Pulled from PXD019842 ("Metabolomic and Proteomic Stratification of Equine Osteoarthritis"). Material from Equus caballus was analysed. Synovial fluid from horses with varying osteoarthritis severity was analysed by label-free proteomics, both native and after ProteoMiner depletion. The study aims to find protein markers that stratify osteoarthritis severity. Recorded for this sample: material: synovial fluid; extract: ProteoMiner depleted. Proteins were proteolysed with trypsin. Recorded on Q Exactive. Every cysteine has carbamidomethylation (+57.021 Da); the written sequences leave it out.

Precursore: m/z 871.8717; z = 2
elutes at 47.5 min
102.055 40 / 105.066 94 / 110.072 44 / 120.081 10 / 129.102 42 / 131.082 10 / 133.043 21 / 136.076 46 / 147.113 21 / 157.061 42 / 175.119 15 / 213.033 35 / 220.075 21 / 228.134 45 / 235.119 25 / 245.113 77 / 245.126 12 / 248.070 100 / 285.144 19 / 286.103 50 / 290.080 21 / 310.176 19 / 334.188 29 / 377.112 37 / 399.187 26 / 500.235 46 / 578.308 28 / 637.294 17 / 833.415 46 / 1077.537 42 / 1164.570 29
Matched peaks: 245.11 -> y2, 500.24 -> y5, 637.29 -> y6, 833.42 -> y8, 1077.54 -> y10, 1164.57 -> y11, 248.07 -> b2, 377.11 -> b3, 220.08 -> a2, 235.12 -> int. HP, 245.13 -> int. PF, 290.08 -> int. CE, 334.19 -> int. PVH, 578.31 -> int. PFPVH, 102.06 -> E immonium, 110.07 -> H immonium, 120.08 -> F immonium, 133.04 -> C(cam) immonium
Leading candidate: SCESDSPFPVHPGTPE
Confidence: secure
Calculated monoisotopic mass: 1741.7254 Da
Precursor mass error: +2.0 ppm
Matched intensity: 58%
Bond coverage: 8 of 15
Species: Equus caballus
Termini: one end was not made by the enzyme
Order taken from the database: S1-C2, S4-D5, P7-F8, P9-V10, P12-T14, P15-E16